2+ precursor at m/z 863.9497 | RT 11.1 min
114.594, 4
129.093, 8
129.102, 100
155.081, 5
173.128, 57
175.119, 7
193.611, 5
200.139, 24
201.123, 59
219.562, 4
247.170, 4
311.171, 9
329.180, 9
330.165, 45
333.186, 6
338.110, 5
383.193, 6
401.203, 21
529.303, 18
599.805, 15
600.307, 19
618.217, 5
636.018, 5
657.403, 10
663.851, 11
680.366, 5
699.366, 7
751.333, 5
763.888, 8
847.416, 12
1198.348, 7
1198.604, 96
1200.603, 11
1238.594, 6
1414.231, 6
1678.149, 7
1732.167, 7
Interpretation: TVEAKPEGEEKPVTGR (confidence 99%)
Error: -2.8 ppm | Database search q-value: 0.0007
Assigned peaks: 175.119: y1 | 333.186: y3 | 657.403: y6 | 663.851: y12(2+) | 699.366: y13(2+) | 763.888: y14(2+) | 201.123: b2 | 330.165: b3 | 401.203: b4 | 529.303: b5 | 1198.604: b11 | 599.805: b11(2+) | 383.193: b4-H2O | 173.128: a2 | 200.139: int. AK | 311.171: int. EAK-H2O | 329.180: int. EAK | 600.307: b11(2+) iso1

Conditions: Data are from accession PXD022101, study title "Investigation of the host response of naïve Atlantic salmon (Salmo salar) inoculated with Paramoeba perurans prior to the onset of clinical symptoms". The sample was obtained from Salmo salar. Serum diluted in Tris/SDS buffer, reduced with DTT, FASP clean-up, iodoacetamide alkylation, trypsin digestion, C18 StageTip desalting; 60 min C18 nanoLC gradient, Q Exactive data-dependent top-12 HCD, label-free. Conditions of this sample: material: blood serum. Proteins were digested with trypsin. Spectra were recorded on Q Exactive using HCD fragmentation.